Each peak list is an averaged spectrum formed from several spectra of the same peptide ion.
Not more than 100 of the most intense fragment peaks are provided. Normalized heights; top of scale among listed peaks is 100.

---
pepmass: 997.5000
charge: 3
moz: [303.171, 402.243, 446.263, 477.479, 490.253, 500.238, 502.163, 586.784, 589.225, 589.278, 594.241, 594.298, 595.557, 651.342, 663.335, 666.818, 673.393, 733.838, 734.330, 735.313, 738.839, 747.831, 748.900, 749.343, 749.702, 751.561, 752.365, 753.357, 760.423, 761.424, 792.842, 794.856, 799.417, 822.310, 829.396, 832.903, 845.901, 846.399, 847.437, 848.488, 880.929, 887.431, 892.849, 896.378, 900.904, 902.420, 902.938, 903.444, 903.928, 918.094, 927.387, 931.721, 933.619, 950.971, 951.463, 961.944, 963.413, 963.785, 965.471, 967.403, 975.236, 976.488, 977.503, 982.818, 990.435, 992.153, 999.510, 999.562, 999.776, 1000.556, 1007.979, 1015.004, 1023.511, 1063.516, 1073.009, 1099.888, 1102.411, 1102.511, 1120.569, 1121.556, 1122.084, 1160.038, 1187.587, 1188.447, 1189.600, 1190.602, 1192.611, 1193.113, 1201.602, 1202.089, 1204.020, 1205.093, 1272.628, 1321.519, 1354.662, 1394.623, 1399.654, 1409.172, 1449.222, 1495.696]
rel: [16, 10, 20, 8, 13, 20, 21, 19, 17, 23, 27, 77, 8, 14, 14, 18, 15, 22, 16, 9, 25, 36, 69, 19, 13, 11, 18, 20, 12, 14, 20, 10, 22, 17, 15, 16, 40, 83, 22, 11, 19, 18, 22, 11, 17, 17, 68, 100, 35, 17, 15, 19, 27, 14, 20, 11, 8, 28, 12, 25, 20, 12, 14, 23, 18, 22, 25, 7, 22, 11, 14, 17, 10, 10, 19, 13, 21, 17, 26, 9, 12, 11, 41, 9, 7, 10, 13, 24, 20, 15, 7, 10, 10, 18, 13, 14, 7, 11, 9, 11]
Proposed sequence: PVSYAAYGRPDDTTPVLPNESSSLAVQR - 0.99
Mods: none | Formula: C130H204N36O45 | Calculated monoisotopic mass: 2989.4781 Da | Explained intensity: 35% | Cleavages seen: 15 of 27
Peaks accounted for:
m/z 303.171: y2+
m/z 402.243: y3+
m/z 500.238: b5-H2O+
m/z 589.278: b6+
m/z 594.298: y11++
m/z 673.393: y6+
m/z 734.330: b7-H2O+
m/z 738.839: b14-H2O++
m/z 747.831: b14++
m/z 748.900: y14++
m/z 752.365: b7+
m/z 760.423: y7+
m/z 799.417: y15++
m/z 845.901: b16++
m/z 847.437: y8+
m/z 902.420: b17++
m/z 950.971: b18++
m/z 951.463: b18++ isotope
m/z 965.471: b9+
m/z 976.488: y9+
m/z 977.503: y9+ isotope
m/z 999.510: b19-NH3++
m/z 1007.979: b19++
m/z 1063.516: b20-H2O++
m/z 1187.587: y11+
m/z 1192.611: y22-H2O++
m/z 1193.113: y22-NH3++
m/z 1201.602: y22++
m/z 1202.089: y22++ isotope
m/z 1272.628: y24++
m/z 1399.654: b27-H2O++

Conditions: Taxon: Zea mays. The experiment used CID for fragmentation.